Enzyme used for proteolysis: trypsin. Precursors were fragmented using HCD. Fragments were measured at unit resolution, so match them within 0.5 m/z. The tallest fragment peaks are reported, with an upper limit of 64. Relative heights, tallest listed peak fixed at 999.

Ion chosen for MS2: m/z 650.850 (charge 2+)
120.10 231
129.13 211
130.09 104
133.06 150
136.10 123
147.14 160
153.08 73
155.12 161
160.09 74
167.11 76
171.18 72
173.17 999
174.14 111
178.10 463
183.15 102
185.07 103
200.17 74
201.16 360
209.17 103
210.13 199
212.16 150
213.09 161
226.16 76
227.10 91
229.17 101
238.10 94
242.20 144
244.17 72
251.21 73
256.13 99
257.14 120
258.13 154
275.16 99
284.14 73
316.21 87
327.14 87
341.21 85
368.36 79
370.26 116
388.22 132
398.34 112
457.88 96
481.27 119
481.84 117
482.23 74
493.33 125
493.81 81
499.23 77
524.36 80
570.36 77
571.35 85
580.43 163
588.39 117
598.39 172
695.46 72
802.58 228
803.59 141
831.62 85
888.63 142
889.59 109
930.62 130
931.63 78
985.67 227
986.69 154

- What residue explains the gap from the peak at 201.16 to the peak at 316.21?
  Difference 115.05, in line with aspartate (D) (residue mass 115.03).

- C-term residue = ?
  That is lysine (K).

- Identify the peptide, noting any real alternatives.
  1. SLDPGGWTVIQK | 0.99

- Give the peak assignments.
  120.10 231 ?
129.13 211 y1-H2O
130.09 104 ?
133.06 150 ?
136.10 123 ?
147.14 160 y1
153.08 73 ?
155.12 161 ?
160.09 74 ?
167.11 76 ?
171.18 72 ?
173.17 999 a2
174.14 111 ?
178.10 463 ?
183.15 102 b2-H2O
185.07 103 ?
200.17 74 ?
201.16 360 b2
209.17 103 ?
210.13 199 ?
212.16 150 ?
213.09 161 ?
226.16 76 ?
227.10 91 ?
229.17 101 ?
238.10 94 ?
242.20 144 ?
244.17 72 ?
251.21 73 ?
256.13 99 ?
257.14 120 y2-H2O
258.13 154 y2-NH3
275.16 99 y2
284.14 73 ?
316.21 87 b3
327.14 87 ?
341.21 85 ?
368.36 79 ?
370.26 116 y3-H2O
388.22 132 y3
398.34 112 ?
457.88 96 ?
481.27 119 ?
481.84 117 ?
482.23 74 ?
493.33 125 y9++
493.81 81 ?
499.23 77 a6
524.36 80 ?
570.36 77 y5-H2O
571.35 85 y5-NH3
580.43 163 ?
588.39 117 y5
598.39 172 ?
695.46 72 b7-H2O
802.58 228 ?
803.59 141 ?
831.62 85 y7
888.63 142 y8
889.59 109 ?
930.62 130 ?
931.63 78 ?
985.67 227 y9
986.69 154 y9 iso1

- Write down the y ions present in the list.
  y1, y2, y3, y5, y7, y8 and y9.

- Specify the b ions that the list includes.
  b2 and b3.